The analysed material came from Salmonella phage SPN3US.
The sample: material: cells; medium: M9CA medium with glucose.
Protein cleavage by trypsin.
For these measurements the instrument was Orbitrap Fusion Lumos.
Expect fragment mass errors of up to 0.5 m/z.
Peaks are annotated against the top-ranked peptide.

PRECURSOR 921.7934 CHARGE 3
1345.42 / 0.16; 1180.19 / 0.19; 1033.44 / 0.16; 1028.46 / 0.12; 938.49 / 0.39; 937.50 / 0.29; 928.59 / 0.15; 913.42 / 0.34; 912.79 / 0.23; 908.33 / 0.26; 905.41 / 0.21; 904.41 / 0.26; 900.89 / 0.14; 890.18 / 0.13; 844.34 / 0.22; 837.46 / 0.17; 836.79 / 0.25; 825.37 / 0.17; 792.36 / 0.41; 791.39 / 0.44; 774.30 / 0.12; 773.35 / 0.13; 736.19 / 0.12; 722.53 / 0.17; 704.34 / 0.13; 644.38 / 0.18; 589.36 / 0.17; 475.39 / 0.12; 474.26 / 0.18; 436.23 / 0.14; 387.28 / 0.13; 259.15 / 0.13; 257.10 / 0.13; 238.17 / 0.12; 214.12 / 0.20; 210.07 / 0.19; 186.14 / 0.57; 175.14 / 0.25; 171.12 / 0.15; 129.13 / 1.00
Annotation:
* 175.14 = y1
* 436.23 = y3
* 736.19 = y6
* 837.46 = y7
* 908.33 = y8
* 214.12 = b2
* 644.38 = b11^2
* 722.53 = b13^2
* 836.79 = b15^2
* 928.59 = b17^2
* 773.35 = y15-H2O^2
* 186.14 = a2
Peptide call: NVKPVHQM[+15.9949]LHSVGLDALATANDM[+15.9949]NR 0.90
Modified residues: oxidation on M8 and oxidation on M23
Chemical formula: C115H191N37O38S2
Precursor error: -0.3 ppm
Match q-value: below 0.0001
Neutral mass: 2762.358 Da
Order not fixed by the main ion series: N1-V2, K3-S11, V12-G13, L14-D15, A16-L17, A20-D22, M23-N24